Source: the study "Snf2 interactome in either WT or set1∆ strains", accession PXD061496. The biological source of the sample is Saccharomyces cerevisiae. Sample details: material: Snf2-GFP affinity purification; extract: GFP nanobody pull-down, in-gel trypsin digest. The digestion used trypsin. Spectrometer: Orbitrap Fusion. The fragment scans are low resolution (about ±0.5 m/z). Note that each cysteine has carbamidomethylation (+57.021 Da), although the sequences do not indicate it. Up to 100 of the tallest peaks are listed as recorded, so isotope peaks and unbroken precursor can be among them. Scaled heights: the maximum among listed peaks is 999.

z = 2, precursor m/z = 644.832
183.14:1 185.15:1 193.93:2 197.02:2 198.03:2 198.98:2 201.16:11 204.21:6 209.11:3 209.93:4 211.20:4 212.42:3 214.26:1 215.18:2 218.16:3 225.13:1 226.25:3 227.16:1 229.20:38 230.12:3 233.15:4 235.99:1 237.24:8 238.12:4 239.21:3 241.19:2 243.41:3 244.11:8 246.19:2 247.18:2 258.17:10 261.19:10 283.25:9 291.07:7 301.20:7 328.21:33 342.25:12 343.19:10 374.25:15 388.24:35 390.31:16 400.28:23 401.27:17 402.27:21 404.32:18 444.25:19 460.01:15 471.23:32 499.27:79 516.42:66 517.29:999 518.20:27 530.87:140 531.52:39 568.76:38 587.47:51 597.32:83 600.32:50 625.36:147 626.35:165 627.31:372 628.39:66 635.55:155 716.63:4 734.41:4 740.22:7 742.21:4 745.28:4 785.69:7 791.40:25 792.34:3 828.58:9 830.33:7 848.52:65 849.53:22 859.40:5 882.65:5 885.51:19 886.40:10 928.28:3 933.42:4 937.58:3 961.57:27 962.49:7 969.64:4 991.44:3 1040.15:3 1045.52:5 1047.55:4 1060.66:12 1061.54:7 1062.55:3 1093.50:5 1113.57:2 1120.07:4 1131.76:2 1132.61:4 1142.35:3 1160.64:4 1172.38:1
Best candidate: VEVIGGSKDCPK
Confidence in the match: probable, 90%
Modifications: only the fixed ones | Elemental formula: C54H93N15O19S | Theoretical neutral mass: 1287.6493 Da | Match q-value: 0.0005 | From protein: Hydroxyacylglutathione hydrolase, cytoplasmic isozyme (GLO2, Q05584) | Location: 84-95 | Stretches of unproven order: V1-E2, G6-K12
Annotated peaks:
m/z 229.20: b2
m/z 328.21: b3
m/z 530.87: y10++
m/z 625.36: b7-NH3
m/z 635.55: precursor-H2O++
m/z 791.40: y7
m/z 792.34: y7 M+1
m/z 848.52: y8
m/z 849.53: y8 M+1
m/z 961.57: y9
m/z 962.49: y9 M+1